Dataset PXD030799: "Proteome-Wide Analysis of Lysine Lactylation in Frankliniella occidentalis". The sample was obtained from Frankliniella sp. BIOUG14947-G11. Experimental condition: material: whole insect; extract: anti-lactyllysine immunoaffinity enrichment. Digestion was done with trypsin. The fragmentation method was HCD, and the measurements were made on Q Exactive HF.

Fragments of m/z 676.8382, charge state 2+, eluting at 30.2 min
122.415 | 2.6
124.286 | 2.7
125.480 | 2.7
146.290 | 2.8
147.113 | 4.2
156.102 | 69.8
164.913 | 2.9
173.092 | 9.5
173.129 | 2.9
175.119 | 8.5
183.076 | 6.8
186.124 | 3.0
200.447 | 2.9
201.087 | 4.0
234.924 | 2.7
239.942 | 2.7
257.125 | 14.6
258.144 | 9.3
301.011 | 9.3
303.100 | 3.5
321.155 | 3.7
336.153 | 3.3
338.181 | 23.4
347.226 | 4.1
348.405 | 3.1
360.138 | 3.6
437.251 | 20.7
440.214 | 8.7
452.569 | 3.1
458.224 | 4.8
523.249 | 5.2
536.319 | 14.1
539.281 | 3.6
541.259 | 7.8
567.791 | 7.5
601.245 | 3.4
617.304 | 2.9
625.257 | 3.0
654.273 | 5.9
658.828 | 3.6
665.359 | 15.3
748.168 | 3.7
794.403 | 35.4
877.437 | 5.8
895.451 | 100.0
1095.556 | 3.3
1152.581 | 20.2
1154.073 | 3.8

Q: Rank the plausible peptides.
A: EAGK(lac)TEEVVYR [0.90]

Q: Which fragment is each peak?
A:
173.09	a2
175.12	y1
183.08	b2-H2O
201.09	b2
258.14	int GK(lac)
321.16	y2-NH3
338.18	y2
360.14	int TEE
437.25	y3
440.21	b4-H2O
458.22	b4
536.32	y4
539.28	y8-H2O 2+
541.26	b5-H2O
567.79	y9-H2O 2+
665.36	y5
794.40	y6
877.44	y7-H2O
895.45	y7
1095.56	y8
1152.58	y9

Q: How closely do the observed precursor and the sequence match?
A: Theory gives m/z 676.8383; the error is then -0.1 ppm.